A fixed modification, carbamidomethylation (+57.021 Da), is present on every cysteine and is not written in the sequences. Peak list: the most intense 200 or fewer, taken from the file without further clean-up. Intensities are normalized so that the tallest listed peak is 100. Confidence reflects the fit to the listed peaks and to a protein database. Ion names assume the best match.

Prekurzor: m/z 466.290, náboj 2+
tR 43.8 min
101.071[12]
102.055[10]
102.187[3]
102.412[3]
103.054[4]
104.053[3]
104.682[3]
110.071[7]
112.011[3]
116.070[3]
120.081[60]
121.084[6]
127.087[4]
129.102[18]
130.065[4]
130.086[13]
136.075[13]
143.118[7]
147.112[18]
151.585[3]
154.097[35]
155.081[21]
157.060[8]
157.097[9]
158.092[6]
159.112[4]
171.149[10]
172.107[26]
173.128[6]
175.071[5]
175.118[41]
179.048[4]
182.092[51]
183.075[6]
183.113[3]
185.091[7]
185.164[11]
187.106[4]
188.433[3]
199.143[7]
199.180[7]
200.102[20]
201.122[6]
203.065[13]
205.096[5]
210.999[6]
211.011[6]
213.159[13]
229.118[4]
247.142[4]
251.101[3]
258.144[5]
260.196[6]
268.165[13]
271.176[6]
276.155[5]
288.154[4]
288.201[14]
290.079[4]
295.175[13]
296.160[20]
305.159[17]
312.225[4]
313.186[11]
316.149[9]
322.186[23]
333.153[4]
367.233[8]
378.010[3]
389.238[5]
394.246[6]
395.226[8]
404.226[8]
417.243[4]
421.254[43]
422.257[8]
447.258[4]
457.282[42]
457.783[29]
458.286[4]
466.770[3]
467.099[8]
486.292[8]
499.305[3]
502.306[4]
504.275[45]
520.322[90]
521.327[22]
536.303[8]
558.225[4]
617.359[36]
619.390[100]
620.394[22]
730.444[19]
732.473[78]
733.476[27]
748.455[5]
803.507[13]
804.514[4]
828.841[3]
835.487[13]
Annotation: [(101.071, "a1"), (120.081, "immonium F"), (121.084, "immonium F M+1"), (158.092, "y1-NH3"), (171.149, "internal VV-CO"), (172.107, "a2"), (175.118, "y1"), (182.092, "b2-H2O"), (183.075, "b2-NH3"), (185.164, "internal IV-CO"), (199.143, "internal VV"), (200.102, "b2"), (213.159, "internal IV"), (247.142, "internal VF"), (295.175, "b3-H2O"), (296.160, "b3-NH3"), (305.159, "y2-NH3"), (312.225, "internal IVV"), (313.186, "b3"), (322.186, "y2"), (394.246, "b4-H2O"), (395.226, "b4-NH3"), (404.226, "y3-NH3"), (421.254, "y3"), (422.257, "y3 M+1"), (457.282, "p-H2O²⁺"), (457.783, "p-H2O²⁺ M+1"), (458.286, "p-H2O²⁺ M+2"), (520.322, "y4"), (521.327, "y4 M+1"), (619.390, "y5"), (620.394, "y5 M+1"), (732.473, "y6"), (733.476, "y6 M+1"), (803.507, "y7"), (804.514, "y7 M+1")]
Candidate: QAIVVVFR - secure, 99%
Molecular formula: C44H74N12O10
Intensity explained: 62%
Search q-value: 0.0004
Neutral mass: 930.565 Da

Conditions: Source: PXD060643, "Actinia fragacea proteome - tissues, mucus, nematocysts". The sample material stems from Actinia fragacea. The sample: extract: SDT buffer protein extract, trypsin digest. The peptides come from proteins digested with trypsin. For these measurements the instrument was Q Exactive HF and fragmentation was done by HCD.